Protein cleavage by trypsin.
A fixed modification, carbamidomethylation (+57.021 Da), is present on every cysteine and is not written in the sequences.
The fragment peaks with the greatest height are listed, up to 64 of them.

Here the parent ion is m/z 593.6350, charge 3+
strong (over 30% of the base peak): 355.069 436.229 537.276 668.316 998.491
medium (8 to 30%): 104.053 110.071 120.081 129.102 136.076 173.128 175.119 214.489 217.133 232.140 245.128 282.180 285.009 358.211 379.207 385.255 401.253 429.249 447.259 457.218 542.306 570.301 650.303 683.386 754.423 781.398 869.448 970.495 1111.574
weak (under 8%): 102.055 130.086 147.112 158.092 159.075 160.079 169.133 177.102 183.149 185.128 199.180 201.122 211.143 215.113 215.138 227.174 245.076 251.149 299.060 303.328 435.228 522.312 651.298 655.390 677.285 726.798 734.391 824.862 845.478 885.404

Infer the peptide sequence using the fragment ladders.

The precursor appears at m/z 593.6350 with charge 3+; its neutral mass is 1777.883 Da.

With water plus a proton (19.018) as the starting point, the y ladder from the C-terminus reads:
y1 175.119: +156.101 = R
y2 232.140: +57.021 = G
y3 379.207: +147.067 = F
y4 436.229: +57.022 = G
y5 537.276: +101.047 = T
y6 668.316: +131.040 = M
y7 781.398: +113.082 = L/I
Last y -> MH+ (whole peptide): 997.49 = unidentified residues

b ladder, starting at 1.007 for a proton, read from the N-terminus:
b ion 457.218: +456.211 = unidentified residues
b ion 570.301: +113.083 = L/I
b ion 683.386: +113.085 = L/I
b ion 754.423: +71.037 = A
b ion 869.448: +115.025 = D
b ion 998.491: +129.043 = E
b ion 1111.574: +113.083 = L/I

So far the sequence reads (456.211 Da)LLADELMTGFGR, with masses in place of the unread parts. Each L may be isoleucine.

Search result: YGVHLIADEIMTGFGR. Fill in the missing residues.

456.211 Da is YGVH, whose residues add up to 456.212.
Whole peptide: calculated 1777.882 Da, measured 1777.883.

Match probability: 99%
Ions assigned:
ion	m/z
y1	175.119
y2	232.140
y3	379.207
y4	436.229
y5	537.276
y6	668.316
y7	781.398
b4	457.218
b5	570.301
b6	683.386
b7	754.423
b8	869.448
b8^2	435.228
b9	998.491
b10	1111.574
y1-NH3	158.092
y2-NH3	215.113
y6-H2O	650.303
a5	542.306
a6	655.390
a9	970.495
int. TG	159.075
int. IA	185.128
int. LI-CO	199.180
int. LI	227.174
int. DE	245.076
int. HL	251.149
E immonium	102.055
M immonium	104.053
H immonium	110.071
F immonium	120.081
Y immonium	136.076